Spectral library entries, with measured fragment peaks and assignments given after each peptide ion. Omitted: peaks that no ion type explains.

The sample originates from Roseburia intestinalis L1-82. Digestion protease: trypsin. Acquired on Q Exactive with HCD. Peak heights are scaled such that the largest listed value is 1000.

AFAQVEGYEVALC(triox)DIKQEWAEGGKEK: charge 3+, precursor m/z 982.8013
- m/z = 219.113 | relInt = 1000 | ann = b2
- m/z = 229.118 | relInt = 81 | ann = internal VE
- m/z = 258.144 | relInt = 88 | ann = y2-H2O
- m/z = 276.155 | relInt = 89 | ann = y2
- m/z = 290.150 | relInt = 321 | ann = b3
- m/z = 293.113 | relInt = 84 | ann = internal YE
- m/z = 299.171 | relInt = 125 | ann = internal AQV
- m/z = 347.171 | relInt = 151 | ann = internal FAQ
- m/z = 350.134 | relInt = 129 | ann = internal EGY
- m/z = 418.208 | relInt = 214 | ann = b4
- m/z = 449.203 | relInt = 109 | ann = internal VEGY
- m/z = 451.149 | relInt = 125 | ann = internal ALC(triox)D
- m/z = 479.177 | relInt = 104 | ann = internal EGYE
- m/z = 517.278 | relInt = 99 | ann = b5
- m/z = 518.293 | relInt = 457 | ann = y5
- m/z = 645.328 | relInt = 147 | ann = y11++
- m/z = 647.335 | relInt = 266 | ann = y6
- m/z = 718.372 | relInt = 388 | ann = y7
- m/z = 834.880 | relInt = 108 | ann = y14++
- m/z = 904.451 | relInt = 340 | ann = y8
- m/z = 926.940 | relInt = 140 | ann = y16++
- m/z = 976.474 | relInt = 108 | ann = y17++
- m/z = 1033.493 | relInt = 253 | ann = y9
- m/z = 1143.545 | relInt = 81 | ann = y10-H2O
- m/z = 1144.531 | relInt = 151 | ann = y10-NH3
- m/z = 1151.039 | relInt = 145 | ann = y20++
- m/z = 1161.553 | relInt = 314 | ann = y10
- m/z = 1215.558 | relInt = 148 | ann = y21++
- m/z = 1265.095 | relInt = 158 | ann = y22++
- m/z = 1289.649 | relInt = 333 | ann = y11
- m/z = 1402.733 | relInt = 135 | ann = y12
- m/z = 1517.760 | relInt = 112 | ann = y13
- m/z = 1668.752 | relInt = 220 | ann = y14
- m/z = 1781.839 | relInt = 90 | ann = y15
- m/z = 1852.874 | relInt = 144 | ann = y16
Assignment confidence: good